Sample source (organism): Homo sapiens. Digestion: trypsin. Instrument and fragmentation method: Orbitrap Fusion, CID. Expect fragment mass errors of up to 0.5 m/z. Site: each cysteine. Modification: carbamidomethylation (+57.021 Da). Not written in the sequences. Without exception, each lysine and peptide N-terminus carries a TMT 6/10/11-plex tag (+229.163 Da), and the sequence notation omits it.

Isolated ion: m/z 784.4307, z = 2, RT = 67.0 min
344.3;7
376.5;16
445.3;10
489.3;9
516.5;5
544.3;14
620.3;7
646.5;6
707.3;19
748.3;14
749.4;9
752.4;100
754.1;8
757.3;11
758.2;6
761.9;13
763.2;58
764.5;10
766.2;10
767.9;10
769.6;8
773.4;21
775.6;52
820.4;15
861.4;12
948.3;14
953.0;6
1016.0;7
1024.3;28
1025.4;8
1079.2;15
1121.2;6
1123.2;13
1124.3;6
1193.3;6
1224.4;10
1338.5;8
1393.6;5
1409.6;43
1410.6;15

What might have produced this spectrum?
1. NTVYLQMNSLR, 0.98

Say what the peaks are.
344.3 b(1)+, 445.3 b(2)+, 489.3 y(4)+, 544.3 b(3)+, 620.3 y(5)+, 707.3 b(4)+, 748.3 y(6)+, 775.6 prec-H2O++, 820.4 b(5)+, 861.4 y(7)+, 948.3 b(6)+, 1024.3 y(8)+, 1025.4 y(8)+ isotope, 1193.3 b(8)+, 1224.4 y(10)+, 1393.6 b(10)+